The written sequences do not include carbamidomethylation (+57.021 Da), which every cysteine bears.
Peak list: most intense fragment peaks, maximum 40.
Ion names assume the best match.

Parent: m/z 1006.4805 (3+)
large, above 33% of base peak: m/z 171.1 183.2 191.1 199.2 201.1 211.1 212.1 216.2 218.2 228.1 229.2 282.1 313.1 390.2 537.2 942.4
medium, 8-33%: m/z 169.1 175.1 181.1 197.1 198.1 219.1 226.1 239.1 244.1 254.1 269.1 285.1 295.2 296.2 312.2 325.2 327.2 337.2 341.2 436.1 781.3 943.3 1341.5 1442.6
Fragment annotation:
  191.1 a2
  201.1 b2-H2O or y2-NH3
  218.2 y2
  269.1 y5^2+
  390.2 y4
  537.2 y5
  781.3 y7
Leading candidate: SMNTGYAGVQNPLFFKENTHMLFGDAK
How sure: 90%
Close rivals: -
Error: -0.5 ppm; Explained intensity: 18%; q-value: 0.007; Source protein: NAD(P) transhydrogenase subunit beta (pntB, P0AB69); Location: 426-452; Neutral mass: 3016.420 Da; Stretches of unproven order: S1-H20, M21-L22, G24-D25, A26-K27

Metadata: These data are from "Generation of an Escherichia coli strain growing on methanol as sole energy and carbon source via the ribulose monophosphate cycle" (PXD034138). The origin of the sample is Escherichia coli. Recorded for this sample: material: cells. Cleavage enzyme: trypsin. Spectra from Orbitrap Fusion Lumos. Fragment masses are of low resolution, good to about 0.5 m/z.